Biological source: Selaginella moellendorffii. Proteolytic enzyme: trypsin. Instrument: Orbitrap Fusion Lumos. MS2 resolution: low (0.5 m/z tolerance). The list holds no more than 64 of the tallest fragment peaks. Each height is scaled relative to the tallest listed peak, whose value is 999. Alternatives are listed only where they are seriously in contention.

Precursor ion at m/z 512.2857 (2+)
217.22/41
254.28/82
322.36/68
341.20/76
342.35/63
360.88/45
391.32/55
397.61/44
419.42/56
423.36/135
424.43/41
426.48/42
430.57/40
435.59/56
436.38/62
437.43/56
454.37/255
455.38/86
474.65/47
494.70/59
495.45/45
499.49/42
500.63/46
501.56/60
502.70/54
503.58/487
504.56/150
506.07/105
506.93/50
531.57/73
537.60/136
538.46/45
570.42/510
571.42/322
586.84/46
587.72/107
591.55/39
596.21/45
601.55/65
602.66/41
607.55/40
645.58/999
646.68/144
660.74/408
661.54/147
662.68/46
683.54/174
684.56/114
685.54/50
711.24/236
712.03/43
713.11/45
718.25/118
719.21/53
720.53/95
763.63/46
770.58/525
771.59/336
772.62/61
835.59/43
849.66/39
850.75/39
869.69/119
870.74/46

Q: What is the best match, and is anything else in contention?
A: GPVSLFTFR - 99%

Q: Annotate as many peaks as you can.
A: 770.58 -> y6+, 570.42 -> y4+, 503.58 -> prec-H2O++, 771.59 -> y6+ isotope, 454.37 -> b5+, 683.54 -> y5+, 423.36 -> y3+, 869.69 -> y7+, 455.38 -> b5+ isotope, 254.28 -> b3+, 341.20 -> b4+, 322.36 -> y2+, 601.55 -> b6+, 436.38 -> b5-H2O+, 870.74 -> y7+ isotope, 424.43 -> y3+ isotope, 849.66 -> b8+

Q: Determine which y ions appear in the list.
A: y2, y3, y4, y5, y6 and y7.

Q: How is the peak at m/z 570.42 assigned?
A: m/z 570.42 is assigned as y4+, that is, the last 4 residues (FTFR), charge 1+.

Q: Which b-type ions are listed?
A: b3, b4, b5, b6 and b8.

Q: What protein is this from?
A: Uncharacterized protein (SELMODRAFT_133588, D8T7E1), residues 67 to 75.